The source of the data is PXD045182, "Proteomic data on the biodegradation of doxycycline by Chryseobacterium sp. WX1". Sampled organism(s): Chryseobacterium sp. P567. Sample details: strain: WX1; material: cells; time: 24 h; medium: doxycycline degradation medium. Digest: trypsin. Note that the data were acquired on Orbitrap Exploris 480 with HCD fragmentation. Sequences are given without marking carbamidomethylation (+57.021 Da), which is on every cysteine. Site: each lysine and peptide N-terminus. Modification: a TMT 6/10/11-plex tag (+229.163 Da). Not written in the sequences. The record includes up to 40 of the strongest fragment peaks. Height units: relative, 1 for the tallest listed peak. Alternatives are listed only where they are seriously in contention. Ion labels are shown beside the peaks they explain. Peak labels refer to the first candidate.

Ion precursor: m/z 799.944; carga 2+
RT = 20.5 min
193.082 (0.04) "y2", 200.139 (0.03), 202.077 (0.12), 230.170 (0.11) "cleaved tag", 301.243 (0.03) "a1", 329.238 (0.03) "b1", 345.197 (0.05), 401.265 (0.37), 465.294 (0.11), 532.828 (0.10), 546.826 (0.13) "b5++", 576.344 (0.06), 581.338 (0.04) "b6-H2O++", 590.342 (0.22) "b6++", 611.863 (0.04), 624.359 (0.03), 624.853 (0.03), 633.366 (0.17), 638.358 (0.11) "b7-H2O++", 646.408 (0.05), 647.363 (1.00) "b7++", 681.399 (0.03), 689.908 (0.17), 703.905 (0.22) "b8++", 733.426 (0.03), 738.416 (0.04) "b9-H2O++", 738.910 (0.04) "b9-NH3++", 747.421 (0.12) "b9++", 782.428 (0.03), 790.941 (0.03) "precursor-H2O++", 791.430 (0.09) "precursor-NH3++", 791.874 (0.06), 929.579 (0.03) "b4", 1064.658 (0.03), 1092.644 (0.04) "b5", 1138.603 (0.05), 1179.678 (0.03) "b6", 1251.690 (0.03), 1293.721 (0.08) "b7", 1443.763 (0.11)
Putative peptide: VKDQYSNISS (0.99)
Theoretical neutral mass: 1597.8717 Da | Matched intensity: 59% | Bonds covered: 7 of 9 | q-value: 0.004 | Peptide ends: one end was not made by the enzyme